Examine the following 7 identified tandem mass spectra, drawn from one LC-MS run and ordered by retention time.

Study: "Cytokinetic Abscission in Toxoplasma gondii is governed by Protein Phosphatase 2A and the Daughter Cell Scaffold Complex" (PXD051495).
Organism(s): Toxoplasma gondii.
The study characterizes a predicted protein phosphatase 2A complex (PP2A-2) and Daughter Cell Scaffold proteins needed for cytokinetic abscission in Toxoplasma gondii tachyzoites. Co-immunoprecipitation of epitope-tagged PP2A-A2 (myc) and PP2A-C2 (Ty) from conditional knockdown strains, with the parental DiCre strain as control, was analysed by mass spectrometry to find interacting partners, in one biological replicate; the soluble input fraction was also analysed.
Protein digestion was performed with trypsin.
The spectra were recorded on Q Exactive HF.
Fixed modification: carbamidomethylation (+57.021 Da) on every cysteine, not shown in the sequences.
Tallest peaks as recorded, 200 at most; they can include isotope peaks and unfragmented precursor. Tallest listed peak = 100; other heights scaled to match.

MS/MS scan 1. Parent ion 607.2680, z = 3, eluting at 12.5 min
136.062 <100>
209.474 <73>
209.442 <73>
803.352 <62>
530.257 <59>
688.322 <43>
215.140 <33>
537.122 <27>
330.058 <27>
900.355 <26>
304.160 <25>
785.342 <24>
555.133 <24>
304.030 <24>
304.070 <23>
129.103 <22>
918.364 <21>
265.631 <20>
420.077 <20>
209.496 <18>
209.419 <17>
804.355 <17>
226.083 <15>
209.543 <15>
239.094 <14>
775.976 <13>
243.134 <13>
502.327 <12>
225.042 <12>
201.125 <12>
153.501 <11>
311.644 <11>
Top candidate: AKDEDEETVDGTPEER, probable
Matched intensity: 33%
Cleavages seen: 5 of 15
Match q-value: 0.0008
Annotation: y4++ = 265.631, y2+ = 304.160, y4+ = 530.257, y6+ = 688.322, y7-H2O+ = 785.342, y7+ = 803.352, y7+ isotope = 804.355, b8-H2O+ = 900.355, b8+ = 918.364

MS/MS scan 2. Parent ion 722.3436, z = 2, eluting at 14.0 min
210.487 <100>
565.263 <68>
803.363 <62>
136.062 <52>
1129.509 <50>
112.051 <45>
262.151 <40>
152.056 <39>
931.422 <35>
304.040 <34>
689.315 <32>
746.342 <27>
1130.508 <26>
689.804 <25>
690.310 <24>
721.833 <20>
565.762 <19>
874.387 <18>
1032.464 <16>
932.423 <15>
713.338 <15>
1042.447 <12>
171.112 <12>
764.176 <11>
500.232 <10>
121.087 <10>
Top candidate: LGGSPTGAGGPGTGDSR, confident
Matched intensity: 53%
Cleavages seen: 9 of 16
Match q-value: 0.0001
Annotation: b2+ = 171.112, y2+ = 262.151, y13++ = 565.263, y13++ isotope = 565.762, y7+ = 689.315, p-H2O++ = 713.338, y8+ = 746.342, y9+ = 803.363, y10+ = 874.387, y11+ = 931.422, y11+ isotope = 932.423, y12+ = 1032.464, y13+ = 1129.509, y13+ isotope = 1130.508

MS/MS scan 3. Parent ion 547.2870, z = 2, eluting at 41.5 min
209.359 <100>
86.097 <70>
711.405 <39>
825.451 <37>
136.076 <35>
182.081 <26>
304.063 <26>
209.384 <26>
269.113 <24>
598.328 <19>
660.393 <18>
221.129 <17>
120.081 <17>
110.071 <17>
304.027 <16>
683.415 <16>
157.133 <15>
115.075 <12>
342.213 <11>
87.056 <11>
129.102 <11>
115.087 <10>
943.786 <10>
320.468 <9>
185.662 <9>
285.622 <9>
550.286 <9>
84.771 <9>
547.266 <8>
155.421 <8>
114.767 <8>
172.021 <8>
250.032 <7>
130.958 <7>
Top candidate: AAARDLLNSY, probable
Matched intensity: 42%
Cleavages seen: 4 of 9
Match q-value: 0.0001
Annotation: imm(L/I) = 86.097, imm(N) = 87.056, a2+ = 115.087, imm(Y) = 136.076, y1+ = 182.081, y2+ = 269.113, b6+ = 598.328, a7+ = 683.415, b7+ = 711.405, b8+ = 825.451

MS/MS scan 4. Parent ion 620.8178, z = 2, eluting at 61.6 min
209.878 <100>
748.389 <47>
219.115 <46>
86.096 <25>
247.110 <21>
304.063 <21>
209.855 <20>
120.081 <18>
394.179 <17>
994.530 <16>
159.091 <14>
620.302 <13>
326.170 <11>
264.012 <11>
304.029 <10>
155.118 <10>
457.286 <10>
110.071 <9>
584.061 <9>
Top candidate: M[+15.9949]VFVPVEFEK, probable
Matched intensity: 41%
Cleavages seen: 4 of 9
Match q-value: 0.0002
Annotation: imm(F) = 120.081, a2+ = 219.115, b2+ = 247.110, y5++ = 326.170, b3+ = 394.179, y6+ = 748.389, y8+ = 994.530

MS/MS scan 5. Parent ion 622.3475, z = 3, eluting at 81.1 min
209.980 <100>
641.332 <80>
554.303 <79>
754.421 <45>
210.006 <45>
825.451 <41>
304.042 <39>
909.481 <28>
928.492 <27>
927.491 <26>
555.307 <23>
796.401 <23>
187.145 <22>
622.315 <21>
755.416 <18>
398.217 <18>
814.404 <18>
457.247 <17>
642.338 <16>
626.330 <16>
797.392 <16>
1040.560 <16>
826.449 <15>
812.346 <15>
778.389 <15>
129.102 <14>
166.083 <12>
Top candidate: LFHLDSTLLALSPNAPR, confident
Matched intensity: 61%
Cleavages seen: 9 of 16
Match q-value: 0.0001
Annotation: b3+ = 398.217, y4+ = 457.247, y5+ = 554.303, y5+ isotope = 555.307, b5+ = 626.330, y6+ = 641.332, y6+ isotope = 642.338, y7+ = 754.421, b7-H2O+ = 796.401, b7+ = 814.404, y8+ = 825.451, y8+ isotope = 826.449, b8-H2O+ = 909.481, b8+ = 927.491, b8+ isotope = 928.492, b9+ = 1040.560

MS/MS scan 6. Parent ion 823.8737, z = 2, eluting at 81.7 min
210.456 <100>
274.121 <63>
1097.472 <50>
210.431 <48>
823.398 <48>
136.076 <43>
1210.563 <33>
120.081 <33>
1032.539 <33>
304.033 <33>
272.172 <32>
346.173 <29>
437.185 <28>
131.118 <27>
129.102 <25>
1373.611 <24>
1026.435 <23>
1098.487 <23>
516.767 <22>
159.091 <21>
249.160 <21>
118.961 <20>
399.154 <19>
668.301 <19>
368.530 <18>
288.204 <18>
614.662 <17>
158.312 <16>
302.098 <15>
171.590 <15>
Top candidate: LCYIALDFDEEMK, probable
Matched intensity: 35%
Cleavages seen: 4 of 12
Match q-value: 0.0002
Annotation: imm(F) = 120.081, y1-H2O+ = 129.102, imm(Y) = 136.076, b2+ = 274.121, b3+ = 437.185, y8+ = 1026.435, y9+ = 1097.472, y10+ = 1210.563, y11+ = 1373.611

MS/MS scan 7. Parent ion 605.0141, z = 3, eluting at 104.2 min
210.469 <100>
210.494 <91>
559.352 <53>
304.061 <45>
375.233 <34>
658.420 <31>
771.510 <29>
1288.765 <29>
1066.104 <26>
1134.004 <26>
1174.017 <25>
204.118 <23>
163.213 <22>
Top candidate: LPIVNDNFELVALISR, probable
Matched intensity: 27%
Cleavages seen: 4 of 15
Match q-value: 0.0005
Annotation: y3+ = 375.233, y5+ = 559.352, y6+ = 658.420, y7+ = 771.510